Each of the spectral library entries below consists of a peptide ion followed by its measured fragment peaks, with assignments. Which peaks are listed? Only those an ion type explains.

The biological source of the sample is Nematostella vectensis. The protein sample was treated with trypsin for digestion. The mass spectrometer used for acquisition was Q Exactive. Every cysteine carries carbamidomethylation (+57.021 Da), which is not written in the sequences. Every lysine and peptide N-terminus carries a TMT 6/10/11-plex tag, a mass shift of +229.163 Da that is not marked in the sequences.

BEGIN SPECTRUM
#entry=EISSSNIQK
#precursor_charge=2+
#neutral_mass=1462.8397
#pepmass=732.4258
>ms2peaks
  (101.071) 3 imm(Q)
  (230.169) 100 tag ion
  (331.216) 21 a1
  (359.211) 67 b1
  (376.274) 37 y1
  (444.300) 11 a2
  (472.295) 25 b2
  (487.304) 5 y2-NH3
  (504.332) 32 y2
  (531.332) 4 a3
  (559.326) 16 b3
  (617.416) 11 y3
  (646.359) 11 b4
  (818.491) 11 y5
  (819.433) 5 a6
  (829.421) 4 b6-H2O
  (847.432) 35 b6
  (905.522) 14 y6
  (932.519) 6 a7
  (960.516) 21 b7
  (992.552) 32 y7
  (1088.573) 14 b8
  (1105.635) 21 y8
END SPECTRUM
Estimated probability: 0.99